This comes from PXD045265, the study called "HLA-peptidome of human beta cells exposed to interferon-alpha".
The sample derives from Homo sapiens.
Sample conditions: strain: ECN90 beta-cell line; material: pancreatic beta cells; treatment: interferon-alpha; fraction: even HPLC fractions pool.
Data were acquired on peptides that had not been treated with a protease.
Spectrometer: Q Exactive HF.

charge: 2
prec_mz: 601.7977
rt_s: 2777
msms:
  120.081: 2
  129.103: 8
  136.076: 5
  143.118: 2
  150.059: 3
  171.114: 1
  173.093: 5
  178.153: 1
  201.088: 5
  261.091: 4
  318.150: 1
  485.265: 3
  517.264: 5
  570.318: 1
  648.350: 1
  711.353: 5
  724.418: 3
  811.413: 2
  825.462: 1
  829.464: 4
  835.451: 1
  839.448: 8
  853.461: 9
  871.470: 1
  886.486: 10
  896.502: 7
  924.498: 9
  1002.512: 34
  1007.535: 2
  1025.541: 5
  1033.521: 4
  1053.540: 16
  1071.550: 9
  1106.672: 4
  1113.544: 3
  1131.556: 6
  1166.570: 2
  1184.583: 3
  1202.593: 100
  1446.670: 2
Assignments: imm Y 136.076 | y1+ 150.059 | a2+ 173.093 | b2+ 201.088 | y2-H2O+ 261.091 | b5+ 648.350 | y5+ 711.353 | b6+ 811.413 | y6+ 839.448 | a7+ 896.502 | b7+ 924.498 | y7+ 1002.512 | a8+ 1025.541 | b8+ 1053.540 | y8-H2O+ 1113.544 | y8+ 1131.556 | p+ 1202.593
Leading candidate: AEYKRYLEM 99%
Modified residues: none
Elemental formula: C54H83N13O16S
Mass error: +0.6 ppm
Intensity explained: 73%
Bond coverage: 8 of 8
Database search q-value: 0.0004
Protein: Splicing factor 3A subunit 3 (SF3A3, Q12874)
Position in protein: 180-188
Organism: Homo sapiens
Precursor neutral mass: 1201.581 Da
Stretches of unproven order: none